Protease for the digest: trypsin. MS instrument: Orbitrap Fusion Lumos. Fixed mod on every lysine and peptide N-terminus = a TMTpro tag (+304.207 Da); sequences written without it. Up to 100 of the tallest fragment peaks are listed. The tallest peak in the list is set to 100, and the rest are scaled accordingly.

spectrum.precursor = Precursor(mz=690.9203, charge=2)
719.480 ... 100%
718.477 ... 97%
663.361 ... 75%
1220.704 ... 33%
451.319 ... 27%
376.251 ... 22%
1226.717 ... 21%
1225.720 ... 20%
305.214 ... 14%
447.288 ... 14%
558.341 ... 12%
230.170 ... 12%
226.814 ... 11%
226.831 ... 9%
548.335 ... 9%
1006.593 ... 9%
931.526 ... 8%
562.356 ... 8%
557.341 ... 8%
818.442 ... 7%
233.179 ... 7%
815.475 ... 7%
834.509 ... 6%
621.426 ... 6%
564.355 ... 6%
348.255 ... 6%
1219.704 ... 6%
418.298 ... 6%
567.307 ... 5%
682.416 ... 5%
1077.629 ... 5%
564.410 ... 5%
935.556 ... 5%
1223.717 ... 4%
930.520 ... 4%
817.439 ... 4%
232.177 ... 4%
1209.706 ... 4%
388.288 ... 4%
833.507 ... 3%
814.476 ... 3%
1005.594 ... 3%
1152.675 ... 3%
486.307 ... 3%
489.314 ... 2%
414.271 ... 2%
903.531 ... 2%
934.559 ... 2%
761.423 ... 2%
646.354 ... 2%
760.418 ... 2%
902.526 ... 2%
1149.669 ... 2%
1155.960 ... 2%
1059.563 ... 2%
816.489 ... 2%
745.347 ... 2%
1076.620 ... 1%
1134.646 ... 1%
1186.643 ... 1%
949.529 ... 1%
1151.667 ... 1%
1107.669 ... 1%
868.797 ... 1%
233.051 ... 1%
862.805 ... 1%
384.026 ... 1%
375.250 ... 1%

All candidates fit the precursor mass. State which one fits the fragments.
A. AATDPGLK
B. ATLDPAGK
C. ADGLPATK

Select A (AATDPGLK). Matched b and y fragment ions: 14 for A, 4 for B and 4 for C.

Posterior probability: 0.99
Peak annotations: 451.319 is y1+ | 564.410 is y2+ | 621.426 is y3+ | 718.477 is y4+ | 833.507 is y5+ | 934.559 is y6+ | 1005.594 is y7+ | 376.251 is b1+ | 447.288 is b2+ | 548.335 is b3+ | 663.361 is b4+ | 760.418 is b5+ | 817.439 is b6+ | 930.520 is b7+ | 816.489 is y5-NH3+ | 348.255 is a1+ | 902.526 is a7+ | 682.416 is prec-NH3++ | 305.214 is whole tag